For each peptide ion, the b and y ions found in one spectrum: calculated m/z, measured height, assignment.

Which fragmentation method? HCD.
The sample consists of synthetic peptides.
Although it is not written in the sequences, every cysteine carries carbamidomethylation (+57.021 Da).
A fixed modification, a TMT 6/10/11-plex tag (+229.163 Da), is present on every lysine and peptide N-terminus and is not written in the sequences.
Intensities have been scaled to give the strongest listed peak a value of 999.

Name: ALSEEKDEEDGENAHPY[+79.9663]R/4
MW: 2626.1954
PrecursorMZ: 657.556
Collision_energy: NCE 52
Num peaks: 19
175.119 500 y1
258.104 30 y3++
301.207 390 b1
326.634 30 y4++
414.291 220 b2
418.149 110 y2
501.323 160 b3
515.201 999 y3
558.837 50 b6++
616.350 210 b7++
630.366 160 b4
634.241 20 y10++
652.260 90 y4
680.872 40 b8++
723.297 40 y5
745.393 30 b9++
759.409 80 b5
802.906 50 b10++
831.417 30 b11++

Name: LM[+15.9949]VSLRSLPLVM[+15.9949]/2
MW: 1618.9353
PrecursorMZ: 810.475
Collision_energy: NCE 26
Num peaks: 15
166.053 120 y1
265.122 150 y2
343.254 200 b1
475.258 440 y4
490.290 60 b2
573.349 160 b8++
588.343 30 y5
589.358 70 b3
621.876 50 b9++
678.418 170 b10++
727.952 999 b11++
789.474 80 b5
1145.691 130 b8
1277.696 50 y11
1355.828 30 b10

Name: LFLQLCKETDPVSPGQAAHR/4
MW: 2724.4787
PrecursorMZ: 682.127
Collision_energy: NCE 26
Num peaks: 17
368.696 714 y7++
412.212 428 y8++
454.252 95 y4
510.273 190 y10++
582.311 48 y5
603.407 95 b3
639.332 143 y6
731.465 143 b4
736.385 523 y7
745.944 95 b8++
796.468 95 b9++
823.417 428 y8
853.981 999 b10++
902.508 48 b11++
952.042 428 b12++
995.558 380 b13++
1019.538 48 y10

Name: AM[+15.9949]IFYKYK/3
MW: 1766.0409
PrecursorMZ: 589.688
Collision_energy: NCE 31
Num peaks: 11
301.207 599 b1
376.276 599 y1
448.243 200 b2
448.802 400 y3++
530.334 400 y4++
539.339 799 y2
603.868 999 y5++
614.862 400 b6++
660.410 599 y6++
696.393 400 b7++
733.928 400 y7++

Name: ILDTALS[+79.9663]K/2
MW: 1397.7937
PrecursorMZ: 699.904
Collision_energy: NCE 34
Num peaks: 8
343.254 989 b1
376.276 549 y1
456.338 320 b2
543.274 50 y2
571.365 999 b3
672.413 260 b4
743.450 260 b5
856.534 160 b6